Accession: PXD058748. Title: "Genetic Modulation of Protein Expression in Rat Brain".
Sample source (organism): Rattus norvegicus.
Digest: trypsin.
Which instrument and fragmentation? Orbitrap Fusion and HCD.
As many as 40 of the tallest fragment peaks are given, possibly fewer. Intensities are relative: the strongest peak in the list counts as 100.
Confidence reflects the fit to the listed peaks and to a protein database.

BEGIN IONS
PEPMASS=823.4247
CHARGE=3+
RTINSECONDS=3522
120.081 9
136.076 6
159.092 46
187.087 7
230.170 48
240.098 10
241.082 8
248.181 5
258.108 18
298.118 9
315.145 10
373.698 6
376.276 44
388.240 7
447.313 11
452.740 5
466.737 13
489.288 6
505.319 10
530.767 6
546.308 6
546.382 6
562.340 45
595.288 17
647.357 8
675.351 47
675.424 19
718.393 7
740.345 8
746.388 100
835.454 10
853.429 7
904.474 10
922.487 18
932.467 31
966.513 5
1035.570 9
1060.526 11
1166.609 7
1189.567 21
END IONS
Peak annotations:
ion	m/z
b6	746.39
cleaved tag	230.17
b5	675.35
Imm-W	159.09
y3	562.34
y1	376.28
b7	932.47
b9	1189.57
y4	675.42
y6	922.49
internal QE	258.11
b8	1060.53
y6-H2O	904.47
y2	505.32
internal QE-H2O	240.10
internal WQ	315.15
y5	835.45
y7	1035.57
a5	647.36
a6	718.39
y12-NH3^2	853.43
b2	388.24
y8	1166.61
b4	546.31
b3	489.29
y6-H2O^2	452.74
Sequences that fit: {"(tmt)-SATGEAWQEIMLSC(cam)LGEK(tmt)": "99%"}
PTMs: a TMT 6/10/11-plex tag on the N-terminus, carbamidomethylation on C14 and a TMT 6/10/11-plex tag on K18 | Molecular formula: C101[13C]8H176N24[15N]2O34S2 | Calculated mass: 2467.2493 Da | Precursor error: +1.2 ppm | Bonds covered: 16 of 17 | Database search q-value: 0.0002 | Protein's organism: Rattus norvegicus | Neutral mass: 2467.252 Da | Order not shown by the fragments: S1-A2